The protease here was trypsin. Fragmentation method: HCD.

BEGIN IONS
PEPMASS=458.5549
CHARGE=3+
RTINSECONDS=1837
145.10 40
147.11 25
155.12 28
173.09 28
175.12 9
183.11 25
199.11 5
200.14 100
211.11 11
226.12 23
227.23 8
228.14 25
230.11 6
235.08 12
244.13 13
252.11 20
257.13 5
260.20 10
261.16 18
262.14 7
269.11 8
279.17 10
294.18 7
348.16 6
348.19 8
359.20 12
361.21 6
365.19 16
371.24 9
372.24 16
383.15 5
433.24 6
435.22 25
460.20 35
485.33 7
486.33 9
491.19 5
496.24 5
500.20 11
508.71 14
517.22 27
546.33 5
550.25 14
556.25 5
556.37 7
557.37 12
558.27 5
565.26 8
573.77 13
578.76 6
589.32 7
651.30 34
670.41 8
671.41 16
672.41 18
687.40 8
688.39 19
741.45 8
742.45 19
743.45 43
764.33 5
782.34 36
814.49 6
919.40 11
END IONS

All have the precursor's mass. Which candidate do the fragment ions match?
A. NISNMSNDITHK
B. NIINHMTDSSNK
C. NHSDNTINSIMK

Option B: NIINHMTDSSNK. Ion matches (b and y): 3 for A, 12 for B and 3 for C.

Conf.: very high, 99%
Labelled peaks:
ion	m/z
y1	147.11
y2	261.16
y3	348.19
y4	435.22
y5	550.25
y6	651.30
y7	782.34
y8	919.40
y8++	460.20
y9++	517.22
y10++	573.77
b2	228.14
y2-NH3	244.13
y7-H2O	764.33
y9-NH3++	508.71
y10-NH3++	565.26
b2-NH3	211.11
a2	200.14
int. NH	252.11
int. HM	269.11
int. INH	365.19
int. NHM	383.15
int. INHM	496.24